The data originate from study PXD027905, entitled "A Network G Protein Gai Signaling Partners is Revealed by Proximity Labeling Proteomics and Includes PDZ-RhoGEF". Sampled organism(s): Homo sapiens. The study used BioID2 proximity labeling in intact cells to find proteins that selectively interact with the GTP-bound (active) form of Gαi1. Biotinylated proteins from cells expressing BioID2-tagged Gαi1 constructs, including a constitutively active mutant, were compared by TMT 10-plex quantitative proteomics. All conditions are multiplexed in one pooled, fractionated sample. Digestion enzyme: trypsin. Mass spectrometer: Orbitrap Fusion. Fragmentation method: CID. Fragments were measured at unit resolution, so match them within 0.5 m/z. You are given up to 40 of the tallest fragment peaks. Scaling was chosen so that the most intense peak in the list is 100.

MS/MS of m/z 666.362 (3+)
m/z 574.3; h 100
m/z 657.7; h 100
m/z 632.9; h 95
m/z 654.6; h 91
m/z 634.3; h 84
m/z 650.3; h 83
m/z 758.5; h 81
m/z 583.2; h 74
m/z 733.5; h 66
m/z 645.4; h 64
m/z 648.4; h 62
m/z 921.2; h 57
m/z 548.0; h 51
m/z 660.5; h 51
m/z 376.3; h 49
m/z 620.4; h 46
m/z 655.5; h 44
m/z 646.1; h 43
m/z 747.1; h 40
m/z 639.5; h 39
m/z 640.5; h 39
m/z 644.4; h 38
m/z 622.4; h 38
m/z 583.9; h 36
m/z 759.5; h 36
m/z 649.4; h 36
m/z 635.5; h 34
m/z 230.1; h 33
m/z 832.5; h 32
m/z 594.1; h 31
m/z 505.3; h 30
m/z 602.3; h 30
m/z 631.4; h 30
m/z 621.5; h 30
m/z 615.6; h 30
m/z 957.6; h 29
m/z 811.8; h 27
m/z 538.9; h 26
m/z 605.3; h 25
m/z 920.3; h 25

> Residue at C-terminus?
K, lysine.

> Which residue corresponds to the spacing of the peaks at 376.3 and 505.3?
Subtraction gives 129.0, which matches the residue mass of glutamate (E) (129.0).

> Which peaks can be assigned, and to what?
376.3,y1 +K[TMT6plex]
505.3,y2 +E
620.4,y3 +D
733.5,y4 +L
832.5,y5 +V
957.6,b8
548.0,b9^2 +H
632.9,b11^2 +AV
747.1,b13^2 +LD
811.8,b14^2 +E
538.9,b9-18^2
660.5,parent-18^3

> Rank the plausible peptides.
[TMT6plex]-NPSPASSSHAVLDEK[TMT6plex]
Conf.: high, 99%
Could also be: none found

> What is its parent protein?
Zinc finger and BTB domain-containing protein 21 (ZBTB21, Q9ULJ3), residues 603 to 617.

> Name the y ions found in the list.
y1, y2, y3, y4 and y5.

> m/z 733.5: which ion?
m/z 733.5 is assigned as y4, that is, the last 4 residues (LDEK), charge 1+.